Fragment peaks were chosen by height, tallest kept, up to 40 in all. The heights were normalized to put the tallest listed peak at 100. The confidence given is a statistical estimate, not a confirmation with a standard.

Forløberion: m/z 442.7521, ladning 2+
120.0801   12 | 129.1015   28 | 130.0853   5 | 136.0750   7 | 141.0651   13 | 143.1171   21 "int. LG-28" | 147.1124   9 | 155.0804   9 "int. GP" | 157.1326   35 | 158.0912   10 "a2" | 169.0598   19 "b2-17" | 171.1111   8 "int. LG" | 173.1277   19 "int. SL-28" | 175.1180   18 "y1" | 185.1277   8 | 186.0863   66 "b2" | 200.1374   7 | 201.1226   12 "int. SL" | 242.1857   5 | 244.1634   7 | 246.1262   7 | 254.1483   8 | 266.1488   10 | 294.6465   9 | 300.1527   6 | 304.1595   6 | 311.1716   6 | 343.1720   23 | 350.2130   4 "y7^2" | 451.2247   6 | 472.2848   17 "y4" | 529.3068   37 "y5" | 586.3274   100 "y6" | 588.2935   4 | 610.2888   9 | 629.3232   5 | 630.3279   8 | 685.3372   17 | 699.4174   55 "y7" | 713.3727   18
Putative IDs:
1) ANLGGPSLR [0.99]
PTMs: none | Chemical formula: C37H65N13O12 | Error: +2.4 ppm | Measured neutral mass: 883.490 Da

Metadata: Origin (species): Caenorhabditis elegans. Conditions of this sample: material: embryos; treatment: heat stress (26 °C); extract: GFP-Trap immunoprecipitation. Proteins were subjected to digestion with trypsin. Which instrument and fragmentation? Orbitrap Exploris 480 and HCD.